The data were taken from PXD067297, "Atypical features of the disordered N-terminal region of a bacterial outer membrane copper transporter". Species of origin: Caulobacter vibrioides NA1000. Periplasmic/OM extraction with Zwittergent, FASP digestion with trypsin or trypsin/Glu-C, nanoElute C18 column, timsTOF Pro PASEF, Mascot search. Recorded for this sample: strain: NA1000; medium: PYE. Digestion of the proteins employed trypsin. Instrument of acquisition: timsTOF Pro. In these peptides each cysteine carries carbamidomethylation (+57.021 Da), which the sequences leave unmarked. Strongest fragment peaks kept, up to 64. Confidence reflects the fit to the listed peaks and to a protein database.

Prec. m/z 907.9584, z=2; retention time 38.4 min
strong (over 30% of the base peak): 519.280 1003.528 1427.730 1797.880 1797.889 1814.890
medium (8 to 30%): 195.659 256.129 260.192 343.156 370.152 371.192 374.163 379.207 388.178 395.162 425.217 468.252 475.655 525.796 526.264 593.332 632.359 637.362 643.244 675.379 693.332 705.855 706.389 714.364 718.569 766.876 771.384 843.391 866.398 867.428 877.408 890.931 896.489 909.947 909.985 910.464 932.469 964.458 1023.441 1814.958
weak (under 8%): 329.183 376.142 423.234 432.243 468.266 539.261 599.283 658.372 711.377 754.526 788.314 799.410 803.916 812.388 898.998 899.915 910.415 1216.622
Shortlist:
- SSVNPNNVAWNISGDIK (high)
Modified residues: none
Chemical formula: C78H123N23O27
Precursor mass error: +3.5 ppm
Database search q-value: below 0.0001
Organism: Caulobacter vibrioides
Precursor neutral mass: 1813.902 Da
Stretches of unproven order: S1-V3, P5-N6, N7-V8, W10-N11, G14-D15, I16-K17
What each peak is:
256.13 b3-H2O
260.19 y2
388.18 b4
432.24 y4
519.28 y5
599.28 b6
632.36 y6
705.86 y13-NH3 2+
714.36 y13 2+
771.38 y14 2+
812.39 b8
866.40 b9-NH3
932.47 y8
1003.53 y9
1216.62 y11
1427.73 y13
1814.89 precursor